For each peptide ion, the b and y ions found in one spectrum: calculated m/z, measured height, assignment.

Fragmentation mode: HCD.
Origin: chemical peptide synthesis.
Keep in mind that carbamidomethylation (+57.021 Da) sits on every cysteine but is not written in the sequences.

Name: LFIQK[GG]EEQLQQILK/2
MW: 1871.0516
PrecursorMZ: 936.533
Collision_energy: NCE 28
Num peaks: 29
147.113 160 y1
260.197 440 y2
261.160 879 b2
373.281 270 y3
374.244 220 b3
501.340 370 y4
502.302 150 b4
629.398 400 y5
685.886 230 y10++
742.482 290 y6
744.440 320 b5
749.915 460 y11++
750.396 410 b11++
806.457 919 y12++
806.938 649 b12++
863.480 50 b13++
873.483 210 b6
879.991 480 y13++
999.583 509 y8
1002.525 140 b7
1128.626 999 y9
1130.584 120 b8
1243.668 180 b9
1370.764 699 y10
1371.727 410 b10
1498.822 280 y11
1499.785 190 b11
1611.906 100 y12
1612.869 130 b12

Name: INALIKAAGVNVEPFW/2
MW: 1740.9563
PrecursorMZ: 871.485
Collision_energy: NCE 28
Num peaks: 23
205.097 80 y1
228.134 50 b2
299.171 120 b3
352.166 240 y2
412.255 140 b4
449.218 999 y3
525.340 70 b5
533.324 70 b11++
578.261 70 y4
582.859 40 b12++
647.380 30 b13++
653.434 20 b6
695.906 20 b14++
724.472 70 b7
791.372 20 y6
795.509 90 b8
852.530 20 b9
951.599 110 b10
1065.641 60 b11
1164.710 70 b12
1217.631 30 y11
1293.753 400 b13
1330.715 20 y12

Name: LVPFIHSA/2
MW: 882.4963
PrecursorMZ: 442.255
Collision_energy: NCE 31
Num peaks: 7
177.087 190 y2
213.160 360 b2
314.146 879 y3
336.179 999 y6++
427.230 260 y4
574.298 380 y5
671.351 599 y6

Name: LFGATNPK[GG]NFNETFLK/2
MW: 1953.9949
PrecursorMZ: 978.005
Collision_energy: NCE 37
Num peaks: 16
147.113 430 y1
260.197 420 y2
261.160 669 b2
318.181 999 b3
389.218 70 b4
407.265 270 y3
472.253 50 b8++
508.313 320 y4
604.309 60 b6
637.356 90 y5
676.354 370 y10++
751.398 270 y6
898.467 330 y7
1012.510 500 y8
1254.648 120 y9
1351.700 420 y10

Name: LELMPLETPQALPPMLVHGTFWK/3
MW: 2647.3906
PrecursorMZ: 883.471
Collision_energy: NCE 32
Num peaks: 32
147.113 30 y1
243.134 999 b2
333.192 40 y2
356.218 739 b3
388.198 20 y6++
480.261 20 y3
487.258 50 b4
494.274 30 y8++
559.794 10 y9++
581.308 20 y4
584.311 20 b5
608.321 80 y10++
638.330 100 y5
656.847 509 y11++
713.389 20 y12++
775.389 160 y6
826.438 30 b7
861.463 80 y15++
874.457 80 y7
911.987 20 y16++
927.486 40 b8
987.541 40 y8
1081.577 90 y19++
1118.582 40 y9
1152.597 10 b10
1215.634 160 y10
1223.634 20 b11
1312.687 909 y11
1425.771 70 y12
1496.808 50 y13
1721.920 110 y15
1822.967 10 y16

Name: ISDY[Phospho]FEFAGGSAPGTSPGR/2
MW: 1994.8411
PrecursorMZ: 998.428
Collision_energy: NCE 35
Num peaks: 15
175.119 140 y1
201.123 40 b2
316.150 70 b3
329.193 240 y3
416.225 130 y4
559.180 120 b4
671.347 729 y7
742.384 160 y8
829.416 130 y9
886.438 270 y10
943.459 999 y11
1014.496 639 y12
1161.565 519 y13
1290.607 280 y14
1437.676 130 y15

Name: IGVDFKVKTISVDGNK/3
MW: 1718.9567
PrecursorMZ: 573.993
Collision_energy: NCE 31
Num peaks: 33
147.113 190 y1
171.113 220 b2
261.156 60 y2
270.181 40 b3
318.177 260 y3
366.698 20 y7++
385.208 60 b4
417.222 10 y8++
433.204 130 y4
444.271 30 b8++
481.269 40 y9++
494.795 50 b9++
530.803 30 y10++
532.277 110 b5
551.337 20 b10++
594.851 100 y11++
619.305 380 y6
660.372 40 b6
668.385 230 y12++
701.901 30 b13++
725.899 330 y13++
730.411 30 b14++
732.389 120 y7
759.440 40 b7
775.433 180 y14++
787.433 30 b15++
803.944 999 y15++
833.436 180 y8
887.535 20 b8
961.531 120 y9
988.583 40 b9
1060.600 70 y10
1188.699 20 b11